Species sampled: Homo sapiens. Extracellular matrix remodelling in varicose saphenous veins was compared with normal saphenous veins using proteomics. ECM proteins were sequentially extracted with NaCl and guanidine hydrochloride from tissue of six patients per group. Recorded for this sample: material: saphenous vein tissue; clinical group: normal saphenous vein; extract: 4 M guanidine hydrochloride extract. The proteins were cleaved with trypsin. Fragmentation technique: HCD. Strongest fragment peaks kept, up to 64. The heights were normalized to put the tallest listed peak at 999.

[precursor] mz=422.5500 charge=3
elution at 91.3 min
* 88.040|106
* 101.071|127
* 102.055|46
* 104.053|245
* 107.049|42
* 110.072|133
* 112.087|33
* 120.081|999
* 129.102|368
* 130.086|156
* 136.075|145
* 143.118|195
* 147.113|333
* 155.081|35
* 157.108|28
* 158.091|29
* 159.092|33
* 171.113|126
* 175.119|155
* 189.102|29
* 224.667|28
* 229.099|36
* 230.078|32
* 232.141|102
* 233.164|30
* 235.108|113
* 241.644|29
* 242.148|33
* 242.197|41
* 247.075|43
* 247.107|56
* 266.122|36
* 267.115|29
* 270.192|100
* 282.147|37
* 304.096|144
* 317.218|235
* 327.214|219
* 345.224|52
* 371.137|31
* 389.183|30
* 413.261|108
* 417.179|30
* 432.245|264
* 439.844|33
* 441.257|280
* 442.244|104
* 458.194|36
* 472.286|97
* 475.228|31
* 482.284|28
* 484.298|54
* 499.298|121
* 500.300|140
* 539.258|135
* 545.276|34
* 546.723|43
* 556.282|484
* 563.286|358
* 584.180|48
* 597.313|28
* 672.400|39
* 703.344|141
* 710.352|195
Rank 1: RIGNN(deam)FMDGLK (0.65); alternatively RIGN(deam)NFMDGLK (0.30)
Too few site-determining ions to place the modification firmly.
Protein match: Calponin-1 (CNN1, P51911) | Species: Homo sapiens
What each peak is under the best match: [(120.081, "immonium F"), (556.282, "b5+"), (129.102, "y1-H2O+"), (563.286, "y5+"), (147.113, "y1+"), (441.257, "b4+"), (432.245, "y4+"), (104.053, "immonium M"), (317.218, "y3+"), (327.214, "b3+"), (143.118, "internal IG-CO"), (710.352, "y6+"), (130.086, "y1-NH3+"), (304.096, "internal MDG"), (539.258, "b5-NH3+"), (171.113, "internal IG"), (413.261, "a4+"), (88.040, "immonium D"), (270.192, "b2+"), (247.075, "internal MD"), (242.197, "a2+"), (282.147, "y5++"), (545.276, "y5-H2O+"), (112.087, "immonium R-NH3"), (230.078, "internal NN(deam)"), (417.179, "internal MDGL")]